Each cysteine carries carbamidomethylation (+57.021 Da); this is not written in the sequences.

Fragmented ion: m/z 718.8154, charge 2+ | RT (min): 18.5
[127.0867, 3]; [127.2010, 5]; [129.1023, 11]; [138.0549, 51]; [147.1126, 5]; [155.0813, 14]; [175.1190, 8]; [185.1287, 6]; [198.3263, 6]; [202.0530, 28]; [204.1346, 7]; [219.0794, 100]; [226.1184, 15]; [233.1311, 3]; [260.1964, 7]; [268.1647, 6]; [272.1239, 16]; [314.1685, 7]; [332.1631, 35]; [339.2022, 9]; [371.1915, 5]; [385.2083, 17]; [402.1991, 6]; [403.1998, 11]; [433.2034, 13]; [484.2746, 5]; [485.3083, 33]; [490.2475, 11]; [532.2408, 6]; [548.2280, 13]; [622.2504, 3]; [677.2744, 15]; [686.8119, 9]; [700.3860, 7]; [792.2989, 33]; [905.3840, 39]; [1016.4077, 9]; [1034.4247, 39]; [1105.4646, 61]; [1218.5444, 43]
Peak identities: [(147.1126, "y(1)"), (204.1346, "y(2)"), (433.2034, "y(4)"), (548.2280, "y(5)"), (677.2744, "y(6)"), (792.2989, "y(7)"), (905.3840, "y(8)"), (1034.4247, "y(9)"), (1105.4646, "y(10)"), (1218.5444, "y(11)"), (219.0794, "b(2)"), (332.1631, "b(3)"), (403.1998, "b(4)"), (532.2408, "b(5)"), (129.1023, "y(1)-H2O"), (1016.4077, "y(9)-H2O"), (155.0813, "b(2)-CH4SO"), (268.1647, "b(3)-CH4SO"), (339.2022, "b(4)-CH4SO"), (686.8119, "precursor-CH4SO++"), (185.1287, "IA internal"), (314.1685, "IAE internal")]
Proposed peptides: {"AM[+15.9949]IAEIDEDNDGK": "99%"}
Modified residues: oxidation on M2; Elemental formula: C57H93N15O26S; Theoretical neutral mass: 1435.6137 Da; Precursor error: +1.8 ppm; Matched intensity: 68%; Bonds covered: 10 of 12; Neutral mass: 1435.616 Da; Stretches of unproven order: A1-M2, N10-D11

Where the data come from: enzyme=trypsin. Method used for fragmentation: HCD.